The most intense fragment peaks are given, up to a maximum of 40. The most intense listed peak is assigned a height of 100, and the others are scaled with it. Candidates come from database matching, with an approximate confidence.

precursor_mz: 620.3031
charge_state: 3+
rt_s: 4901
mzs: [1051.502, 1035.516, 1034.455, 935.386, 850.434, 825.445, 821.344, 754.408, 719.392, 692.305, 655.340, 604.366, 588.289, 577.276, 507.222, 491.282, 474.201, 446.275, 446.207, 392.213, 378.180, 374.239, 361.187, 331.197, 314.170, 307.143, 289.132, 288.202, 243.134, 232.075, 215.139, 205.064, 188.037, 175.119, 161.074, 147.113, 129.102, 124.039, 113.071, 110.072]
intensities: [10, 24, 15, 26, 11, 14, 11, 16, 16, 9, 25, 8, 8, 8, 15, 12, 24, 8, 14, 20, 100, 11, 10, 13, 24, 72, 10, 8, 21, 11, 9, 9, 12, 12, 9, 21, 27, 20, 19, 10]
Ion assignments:
175.119  y1
288.202  y2
577.276  y4
692.305  y5
821.344  y6
935.386  y7
1034.455  y8
655.340  b6
754.408  b7
825.445  b8
Top hit: DLKPSNVAVNEDC(cam)ELR
Reliability: very high
Could also be: n/a
Elemental formula: C76H127N23O29S | Calculated mass: 1857.8891 Da | Mass error: -0.9 ppm | Share of listed intensity explained: 20% | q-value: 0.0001
Apparently also in the isolation window: GM(ox)GGAMDLVSSAK (2+), giving y1 147.113, b2 205.064, y4 392.213, y5 491.282, y6 604.366, y7 719.392, y8 850.434, y11 1035.516

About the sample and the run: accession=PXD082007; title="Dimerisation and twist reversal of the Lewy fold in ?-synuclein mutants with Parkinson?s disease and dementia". Sample species: Homo sapiens. Sample details: material: brain; extract: sarkosyl-insoluble fraction; clinical group: Parkinson's disease; method: label-free LC-MS/MS, Q Exactive Plus. Digestion protease: trypsin. Fragmentation was carried out by HCD.